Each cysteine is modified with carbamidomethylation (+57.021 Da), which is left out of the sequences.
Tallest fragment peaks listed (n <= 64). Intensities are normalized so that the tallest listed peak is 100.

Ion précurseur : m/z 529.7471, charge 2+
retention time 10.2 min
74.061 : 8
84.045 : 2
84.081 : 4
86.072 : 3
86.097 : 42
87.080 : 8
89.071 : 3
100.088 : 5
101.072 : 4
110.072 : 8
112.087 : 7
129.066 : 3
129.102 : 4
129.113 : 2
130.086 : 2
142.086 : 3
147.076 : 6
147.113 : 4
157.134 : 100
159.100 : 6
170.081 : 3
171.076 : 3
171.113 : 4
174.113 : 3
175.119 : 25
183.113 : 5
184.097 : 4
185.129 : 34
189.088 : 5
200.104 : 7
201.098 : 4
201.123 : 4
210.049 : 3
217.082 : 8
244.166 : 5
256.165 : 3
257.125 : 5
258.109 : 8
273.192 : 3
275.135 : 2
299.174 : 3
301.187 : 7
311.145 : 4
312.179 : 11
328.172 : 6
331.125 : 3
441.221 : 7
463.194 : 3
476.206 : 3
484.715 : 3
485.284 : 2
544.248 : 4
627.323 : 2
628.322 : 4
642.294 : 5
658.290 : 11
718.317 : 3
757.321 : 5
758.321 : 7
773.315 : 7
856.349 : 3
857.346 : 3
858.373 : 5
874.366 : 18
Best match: AITDNSEH[Oxidation]R
P(correct): 70%
Matched peaks:
mz,ion
175.12,y1
328.17,y2
544.25,y4
658.29,y5
773.32,y6
874.37,y7
185.13,b2
311.15,y2-NH3
856.35,y7-H2O
857.35,y7-NH3
157.13,a2
189.09,int(TD-CO)
217.08,int(TD)
331.13,int(TDN)
74.06,imm. T
84.05,imm. E-H2O
86.10,imm. L/I
110.07,imm. H
112.09,imm. R-NH3
129.11,imm. R

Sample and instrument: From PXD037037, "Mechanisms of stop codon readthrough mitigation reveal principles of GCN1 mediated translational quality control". Species listed for the study: Caenorhabditis elegans and Homo sapiens. The proteins underwent trypsin digestion. Instrument = Q Exactive HF; fragmentation = HCD.